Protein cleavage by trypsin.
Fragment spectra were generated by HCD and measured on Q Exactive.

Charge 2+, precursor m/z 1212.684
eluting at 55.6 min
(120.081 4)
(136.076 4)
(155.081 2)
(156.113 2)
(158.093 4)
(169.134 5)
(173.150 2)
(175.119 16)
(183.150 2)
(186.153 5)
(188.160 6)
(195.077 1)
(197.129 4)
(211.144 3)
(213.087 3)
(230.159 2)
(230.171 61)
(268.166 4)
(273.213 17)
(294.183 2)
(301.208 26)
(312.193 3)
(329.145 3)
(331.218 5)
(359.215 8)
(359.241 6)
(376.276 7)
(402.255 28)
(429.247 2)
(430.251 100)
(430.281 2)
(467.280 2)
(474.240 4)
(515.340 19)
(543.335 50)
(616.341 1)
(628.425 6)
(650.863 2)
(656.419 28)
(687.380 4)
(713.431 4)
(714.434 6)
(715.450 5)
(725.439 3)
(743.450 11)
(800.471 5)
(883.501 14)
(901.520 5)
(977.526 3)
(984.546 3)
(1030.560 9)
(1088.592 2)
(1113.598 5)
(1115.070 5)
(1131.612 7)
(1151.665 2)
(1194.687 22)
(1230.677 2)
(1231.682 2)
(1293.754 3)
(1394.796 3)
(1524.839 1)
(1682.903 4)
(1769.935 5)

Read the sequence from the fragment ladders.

Charge 2+ and m/z 1212.684 put the neutral mass of the precursor at 2423.353 Da.

y ions read from the C-terminal end; the starting point is water plus a proton (19.018):
y1 175.119: +156.101 = R
y3 359.241: +184.122 = maybe A + L/I; order not shown
y5 616.341: +257.100 = maybe A + W, or C(+57.02) + P, or E + Q; order not shown
y6 687.380: +71.039 = A
y8 883.501: +196.121 = maybe P + V; order not shown
y9 984.546: +101.045 = T
y11 1194.687: +210.141 = maybe L/I + P; order not shown
y12 1293.754: +99.067 = V
y13 1394.796: +101.042 = T
Gap from the last y ion to MH+: 1029.56 = unidentified residues

From a start of one proton (1.007), the b ions read from the N-terminal end:
b1 301.208: +300.201 = A with the terminal +229.16
b2 430.251: +129.043 = E
b3 543.335: +113.084 = L/I
b4 656.419: +113.084 = L/I
b5 743.450: +87.031 = S
b6 800.471: +57.021 = G
b7 901.520: +101.049 = T
b8 1030.560: +129.040 = E
b9 1131.612: +101.052 = T
b10 1230.677: +99.065 = V

Partial sequence: [TMT6plex]-AELLSGTETV{210.141}T{196.121}A{257.100}{184.122}R. Read L as L or I.

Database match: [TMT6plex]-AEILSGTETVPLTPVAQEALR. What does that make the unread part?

PL weighs 210.137, for the gap of 210.141.
PV weighs 196.121, for the gap of 196.121.
QE weighs 257.101, for the gap of 257.100.
AL weighs 184.121, for the gap of 184.122.
Its calculated mass is 2423.347 Da, and the precursor gives 2423.353.

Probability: 0.99
Ion assignments: b2 (430.251) | cleaved tag (230.171) | b3 (543.335) | a2 (402.255) | b4 (656.419) | b1 (301.208) | y11 (1194.687) | a3 (515.340) | a1 (273.213) | y1 (175.119) | y8 (883.501) | b5 (743.450) | b8 (1030.560) | b9 (1131.612) | y3 (359.241) | a4 (628.425) | int(VP-CO) (169.134) | b7 (901.520) | b9-H2O (1113.598) | b6 (800.471) | int(PVA) (268.166) | y1-NH3 (158.093) | int(VP) (197.129) | y6 (687.380) | y13 (1394.796) | y12 (1293.754) | y9 (984.546) | int(AQE) (329.145) | int(PLT) (312.193) | int(PL) (211.144) | b5-H2O (725.439) | b10+i (1231.682) | b10 (1230.677) | int(PLT-H2O) (294.183) | int(PL-CO) (183.150) | y5 (616.341)